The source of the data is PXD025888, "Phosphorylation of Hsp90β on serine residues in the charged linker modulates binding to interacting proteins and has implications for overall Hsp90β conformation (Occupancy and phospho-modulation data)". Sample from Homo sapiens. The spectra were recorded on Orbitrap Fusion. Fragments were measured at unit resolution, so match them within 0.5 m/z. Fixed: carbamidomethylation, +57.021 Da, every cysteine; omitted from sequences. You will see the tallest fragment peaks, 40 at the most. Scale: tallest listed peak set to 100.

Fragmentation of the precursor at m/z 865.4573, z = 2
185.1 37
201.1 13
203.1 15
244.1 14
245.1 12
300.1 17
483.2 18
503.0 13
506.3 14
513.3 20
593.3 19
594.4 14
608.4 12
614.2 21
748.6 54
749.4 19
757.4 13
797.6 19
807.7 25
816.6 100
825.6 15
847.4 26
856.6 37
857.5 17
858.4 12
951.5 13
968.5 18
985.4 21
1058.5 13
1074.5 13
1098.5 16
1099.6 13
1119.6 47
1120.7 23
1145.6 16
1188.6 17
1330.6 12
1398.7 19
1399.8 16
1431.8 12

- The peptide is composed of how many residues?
  The peptide is 15 residues long.

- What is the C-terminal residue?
  Arginine, R.

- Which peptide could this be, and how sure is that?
  K(+8)PPLS(ph)PAQTNPVVQR(+10) (99%)

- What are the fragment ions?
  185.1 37 y1
201.1 13 unknown
203.1 15 unknown
244.1 14 unknown
245.1 12 unknown
300.1 17 unknown
483.2 18 unknown
503.0 13 unknown
506.3 14 unknown
513.3 20 b5-H3PO4
593.3 19 b5-H2O
594.4 14 unknown
608.4 12 y5
614.2 21 unknown
748.6 54 y14-H3PO4^2
749.4 19 unknown
757.4 13 unknown
797.6 19 y14^2
807.7 25 unknown
816.6 100 p-H3PO4^2
825.6 15 unknown
847.4 26 unknown
856.6 37 p-H2O^2
857.5 17 unknown
858.4 12 unknown
951.5 13 y8
968.5 18 unknown
985.4 21 unknown
1058.5 13 unknown
1074.5 13 unknown
1098.5 16 unknown
1099.6 13 unknown
1119.6 47 y10
1120.7 23 y10 M+1
1145.6 16 unknown
1188.6 17 y11-H3PO4
1330.6 12 unknown
1398.7 19 y13-H3PO4
1399.8 16 unknown
1431.8 12 unknown

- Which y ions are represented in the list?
  y1, y5, y8, y10 and y14.

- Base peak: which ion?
  m/z 816.6 is due to p-H3PO4^2, that is, the whole peptide after loss of phosphoric acid.

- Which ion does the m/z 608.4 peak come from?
  m/z 608.4 = y5; the last 5 residues (PVVQR), charge 1+.

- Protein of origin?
  MICAL-like protein 2 (MICALL2, Q8IY33), residues 149 to 163.